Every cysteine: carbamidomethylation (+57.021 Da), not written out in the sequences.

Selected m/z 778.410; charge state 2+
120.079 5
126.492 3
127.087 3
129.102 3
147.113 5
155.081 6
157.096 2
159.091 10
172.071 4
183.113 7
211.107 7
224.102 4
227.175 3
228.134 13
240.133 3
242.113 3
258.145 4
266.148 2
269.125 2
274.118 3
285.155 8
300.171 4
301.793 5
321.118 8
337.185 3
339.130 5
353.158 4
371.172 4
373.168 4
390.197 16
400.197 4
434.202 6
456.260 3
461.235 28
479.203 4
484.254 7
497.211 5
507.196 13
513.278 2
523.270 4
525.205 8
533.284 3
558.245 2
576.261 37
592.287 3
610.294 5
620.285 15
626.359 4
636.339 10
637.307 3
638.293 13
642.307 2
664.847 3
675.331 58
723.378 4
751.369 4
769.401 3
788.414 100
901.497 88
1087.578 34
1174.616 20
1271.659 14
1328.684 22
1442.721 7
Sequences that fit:
- INGPSWLIVDANEK (confident)
PTMs: none | Elemental formula: C70H110N18O22 | Monoisotopic mass: 1554.8042 Da | Matched intensity: 81% | Taxon: Sordaria macrospora | Cleavage: one end was not made by the enzyme | Residues the ladder does not order: N12-E13
Interpreted peaks: 788.414 -> y_7, 901.497 -> y_8, 675.331 -> y_6, 576.261 -> y_5, 1087.578 -> y_9, 461.235 -> y_4, 1328.684 -> y_12, 1174.616 -> y_10, 390.197 -> y_3, 1271.659 -> y_11, 638.293 -> b_6-NH3, 228.134 -> b_2, 159.091 -> Imm-W, 636.339 -> y_11^2, 285.155 -> b_3, 1442.721 -> y_13, 211.107 -> b_2-NH3, 484.254 -> internal PSWL, 155.081 -> internal GP, 147.113 -> y_1, 373.168 -> y_3-NH3, 172.071 -> internal NG, 751.369 -> b_7-NH3, 224.102 -> internal GPS-H2O, 300.171 -> internal WL, 353.158 -> internal PSW-H2O, 258.145 -> y_2-H2O, 371.172 -> internal PSW, 242.113 -> internal GPS, 637.307 -> b_6-H2O, 769.401 -> prec-H2O^2, 127.087 -> internal GP-CO, 664.847 -> y_12^2, 129.102 -> y_1-H2O, 274.118 -> internal SW, 227.175 -> internal LI, 558.245 -> y_5-H2O, 269.125 -> internal NGP

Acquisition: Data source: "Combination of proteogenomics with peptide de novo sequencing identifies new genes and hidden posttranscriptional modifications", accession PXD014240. The sample is from Sordaria macrospora. Sample details: strain: R19027 (wild type); genotype: wild type; genome: PRJNA391581; material: mycelium; time: 7 days; medium: BMM liquid medium; method: trypsin digestion, pH 8. Digestion of the proteins employed trypsin.